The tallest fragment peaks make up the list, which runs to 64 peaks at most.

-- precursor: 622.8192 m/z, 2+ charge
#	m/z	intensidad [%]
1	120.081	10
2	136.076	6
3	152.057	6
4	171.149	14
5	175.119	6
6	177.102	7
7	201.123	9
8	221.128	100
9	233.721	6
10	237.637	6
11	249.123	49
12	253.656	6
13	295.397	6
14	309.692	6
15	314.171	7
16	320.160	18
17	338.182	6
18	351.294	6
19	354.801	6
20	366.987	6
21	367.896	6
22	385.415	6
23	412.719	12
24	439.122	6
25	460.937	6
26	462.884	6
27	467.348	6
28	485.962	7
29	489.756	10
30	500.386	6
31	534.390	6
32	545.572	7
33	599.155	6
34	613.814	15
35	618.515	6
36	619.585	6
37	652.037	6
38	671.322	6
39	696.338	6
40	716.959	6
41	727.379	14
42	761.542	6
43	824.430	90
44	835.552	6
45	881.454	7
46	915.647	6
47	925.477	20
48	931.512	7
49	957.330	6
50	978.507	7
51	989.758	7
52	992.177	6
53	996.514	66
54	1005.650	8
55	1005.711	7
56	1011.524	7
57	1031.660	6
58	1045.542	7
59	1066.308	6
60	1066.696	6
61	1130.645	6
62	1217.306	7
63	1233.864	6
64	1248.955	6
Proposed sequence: TFATPFEIYR
Match confidence: 0.99
Alternatives: none in contention
Chemical formula: C60H85N13O16
Theoretical neutral mass: 1243.6237 Da
Precursor error: +0.1 ppm
Share of listed intensity explained: 58%
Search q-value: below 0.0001
Measured neutral mass: 1243.624 Da
Order taken from the database: T1-F2, F6-I8
Peak labels: 120.081 immonium F | 136.076 immonium Y | 175.119 y1 | 221.128 a2 | 249.123 b2 | 320.160 b3 | 338.182 y2 | 412.719 y6++ | 489.756 y8-H2O++ | 613.814 parent-H2O++ | 727.379 y5 | 824.430 y6 | 925.477 y7 | 978.507 y8-H2O | 996.514 y8

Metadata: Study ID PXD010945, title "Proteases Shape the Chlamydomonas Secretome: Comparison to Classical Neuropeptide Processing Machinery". The sample is from Chlamydomonas reinhardtii. The sample: material: soluble secretome of mating gametes; extract: SDS-PAGE gel slice, tryptic digest. Protease used: trypsin. The mass spectrometer was Orbitrap Fusion.